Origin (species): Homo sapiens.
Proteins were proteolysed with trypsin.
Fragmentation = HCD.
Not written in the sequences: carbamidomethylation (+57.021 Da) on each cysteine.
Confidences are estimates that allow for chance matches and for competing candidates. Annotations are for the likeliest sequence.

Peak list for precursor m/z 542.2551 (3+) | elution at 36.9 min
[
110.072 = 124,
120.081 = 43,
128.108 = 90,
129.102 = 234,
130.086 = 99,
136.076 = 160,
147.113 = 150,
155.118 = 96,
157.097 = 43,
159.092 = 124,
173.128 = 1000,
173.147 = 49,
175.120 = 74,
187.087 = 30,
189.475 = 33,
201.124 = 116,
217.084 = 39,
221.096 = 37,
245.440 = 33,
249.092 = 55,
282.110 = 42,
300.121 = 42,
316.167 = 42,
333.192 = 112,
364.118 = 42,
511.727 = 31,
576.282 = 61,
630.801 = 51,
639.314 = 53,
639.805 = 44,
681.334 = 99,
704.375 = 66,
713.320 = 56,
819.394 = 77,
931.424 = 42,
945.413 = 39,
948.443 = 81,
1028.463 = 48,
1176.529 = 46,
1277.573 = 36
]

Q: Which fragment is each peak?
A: {"147.113": "y1", "333.192": "y2", "576.282": "y4", "704.375": "y5", "819.394": "y6", "948.443": "y7", "639.314": "y10++", "201.124": "b2", "129.102": "y1-H2O", "130.086": "y1-NH3", "316.167": "y2-NH3", "931.424": "y7-NH3", "630.801": "y10-NH3++", "173.128": "a2", "217.084": "int(TD)", "221.096": "int(M[Oxidation]T-CO)", "249.092": "int(M[Oxidation]T)", "364.118": "int(M[Oxidation]TD)", "159.092": "imm(W)"}

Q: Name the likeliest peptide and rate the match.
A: TVM[Oxidation]TDLEDKNEWK, very strong, 99%

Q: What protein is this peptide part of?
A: Vesicular integral-membrane protein VIP36 (LMAN2, Q12907), residues 225 to 237.

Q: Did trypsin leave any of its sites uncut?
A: Missed cleavage count: 1; located after K9.